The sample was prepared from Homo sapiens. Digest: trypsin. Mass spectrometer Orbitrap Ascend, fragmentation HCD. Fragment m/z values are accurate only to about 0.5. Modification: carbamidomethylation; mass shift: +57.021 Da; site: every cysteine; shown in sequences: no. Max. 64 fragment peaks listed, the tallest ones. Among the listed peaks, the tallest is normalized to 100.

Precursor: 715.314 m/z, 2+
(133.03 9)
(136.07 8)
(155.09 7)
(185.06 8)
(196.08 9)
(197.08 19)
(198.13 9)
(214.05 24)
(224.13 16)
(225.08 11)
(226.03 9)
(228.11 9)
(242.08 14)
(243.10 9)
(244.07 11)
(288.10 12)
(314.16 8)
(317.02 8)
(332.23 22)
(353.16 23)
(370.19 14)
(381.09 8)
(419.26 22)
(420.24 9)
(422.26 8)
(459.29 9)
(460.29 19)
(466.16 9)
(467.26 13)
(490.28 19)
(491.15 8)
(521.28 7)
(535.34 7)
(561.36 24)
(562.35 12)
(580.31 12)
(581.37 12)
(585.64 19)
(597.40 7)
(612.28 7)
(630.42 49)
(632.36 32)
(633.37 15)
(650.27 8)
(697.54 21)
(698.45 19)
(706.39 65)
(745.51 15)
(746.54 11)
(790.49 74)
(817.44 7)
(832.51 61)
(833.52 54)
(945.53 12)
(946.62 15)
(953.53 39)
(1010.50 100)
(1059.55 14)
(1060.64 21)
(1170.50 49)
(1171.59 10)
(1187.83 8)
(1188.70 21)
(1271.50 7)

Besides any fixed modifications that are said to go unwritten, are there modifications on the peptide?
Yes, record a heavy SILAC label on R12.

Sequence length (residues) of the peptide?
12 residues long.

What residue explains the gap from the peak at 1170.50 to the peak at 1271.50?
The spacing comes out at 101.00. That corresponds to threonine (T), residue mass 101.05.

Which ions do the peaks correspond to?
y8 = 1010.50; y6 = 790.49; prec-H2O 2+ = 706.39; y5 = 630.42; y9 = 1170.50; y7 = 953.53; y2 = 332.23; y3 = 460.29; b3-H2O = 242.08; y9 13C = 1171.59; b4 = 420.24; b5-H2O = 459.29; imm(Y) = 136.07; y2-H2O = 314.16; y1 = 185.06; y10 = 1271.50

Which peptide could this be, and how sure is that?
1. TGTCGYCGLQFR[Label:13C(6)15N(4)] | confident

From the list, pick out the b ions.
b4.

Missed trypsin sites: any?
No missed sites.

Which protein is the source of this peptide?
NADH dehydrogenase [ubiquinone] iron-sulfur protein 6, mitochondrial (NDUFS6, O75380), residues 109 to 120.